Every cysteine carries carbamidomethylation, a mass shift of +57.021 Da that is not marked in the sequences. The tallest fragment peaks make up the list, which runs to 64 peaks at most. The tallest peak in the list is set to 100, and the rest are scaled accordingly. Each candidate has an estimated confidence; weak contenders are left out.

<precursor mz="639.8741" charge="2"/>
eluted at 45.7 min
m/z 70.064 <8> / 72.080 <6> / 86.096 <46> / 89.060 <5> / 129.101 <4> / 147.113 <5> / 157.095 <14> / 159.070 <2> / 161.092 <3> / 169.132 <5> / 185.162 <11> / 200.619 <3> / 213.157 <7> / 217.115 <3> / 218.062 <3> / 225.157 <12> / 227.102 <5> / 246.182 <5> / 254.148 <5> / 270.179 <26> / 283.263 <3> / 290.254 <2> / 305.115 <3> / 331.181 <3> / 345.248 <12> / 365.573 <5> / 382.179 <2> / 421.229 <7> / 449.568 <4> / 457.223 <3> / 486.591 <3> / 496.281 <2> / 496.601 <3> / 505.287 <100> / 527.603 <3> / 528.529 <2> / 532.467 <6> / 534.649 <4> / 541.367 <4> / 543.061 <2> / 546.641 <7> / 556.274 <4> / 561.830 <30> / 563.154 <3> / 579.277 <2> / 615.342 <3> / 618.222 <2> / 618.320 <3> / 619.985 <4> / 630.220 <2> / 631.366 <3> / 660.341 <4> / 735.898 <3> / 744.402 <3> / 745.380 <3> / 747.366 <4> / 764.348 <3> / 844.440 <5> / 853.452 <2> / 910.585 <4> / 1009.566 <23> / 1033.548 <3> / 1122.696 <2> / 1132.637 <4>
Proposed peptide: GVLPENQPVVVK (near certain)
Modified residues: none; Molecular formula: C58H99N15O17; Calculated mass: 1277.7343 Da; Source protein: Large ribosomal subunit protein uL15/eL18 domain-containing protein (L484_000089, W9RTX6); Position in protein: 112-123; Residues whose order the peaks leave open: G1-V2, P4-E5, N6-Q7, P8-V9
Peak annotations:
* 147.113 = y1 +K
* 246.182 = y2 +V
* 345.248 = y3 +V
* 541.367 = y5 +PV
* 1009.566 = y9
* 505.287 = y9^2
* 561.830 = y10^2 +L
* 157.095 = b2 +GV
* 270.179 = b3 +L
* 496.281 = b5 +PE
* 1033.548 = b10
* 1132.637 = b11 +V
* 129.101 = a2
* 631.366 = precursor-NH3^2
* 213.157 = internal VL
* 227.102 = internal PE
* 70.064 = Imm-P
* 72.080 = Imm-V
* 86.096 = Imm-L/I

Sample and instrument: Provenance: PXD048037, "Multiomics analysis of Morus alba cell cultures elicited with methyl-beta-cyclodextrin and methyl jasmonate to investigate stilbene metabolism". Origin (species): Morus alba. The proteins had been digested by trypsin. Instrument = 6550 iFunnel Q-TOF LC/MS; fragmentation = CID.